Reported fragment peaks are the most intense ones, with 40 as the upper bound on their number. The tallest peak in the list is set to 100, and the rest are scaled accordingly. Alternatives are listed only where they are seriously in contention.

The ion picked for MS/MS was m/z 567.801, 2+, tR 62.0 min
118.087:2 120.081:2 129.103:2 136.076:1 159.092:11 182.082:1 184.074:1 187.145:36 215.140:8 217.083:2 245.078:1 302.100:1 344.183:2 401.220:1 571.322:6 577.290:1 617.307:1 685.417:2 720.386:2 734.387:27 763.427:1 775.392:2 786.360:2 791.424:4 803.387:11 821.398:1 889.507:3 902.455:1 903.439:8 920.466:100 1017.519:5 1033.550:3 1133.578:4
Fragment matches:
m/z 118.087: y1
m/z 344.183: y3
m/z 571.322: y5
m/z 734.387: y6
m/z 920.466: y7
m/z 1033.550: y8
m/z 215.140: b2
m/z 401.220: b3
m/z 720.386: b5
m/z 791.424: b6
m/z 1017.519: b8
m/z 902.455: y7-H2O
m/z 903.439: y7-NH3
m/z 187.145: a2
m/z 763.427: a6
m/z 577.290: internal-WYRA
m/z 136.076: imm Y
m/z 159.092: imm W
Top hit: TLWYRAPEV
Estimated probability: 99%
Competing matches: none
Modifications: none
Molecular formula: C54H79N13O14
Calculated monoisotopic mass: 1133.5869 Da
Share of listed intensity explained: 86%
Measured neutral mass: 1133.587 Da
Residues the ladder does not order: P7-E8

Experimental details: The biological source of the sample is Homo sapiens. Recorded for this sample: strain: HCT116; material: colon cancer cells. Data were acquired on peptides that had not been treated with a protease. The instrument was Orbitrap Fusion Lumos.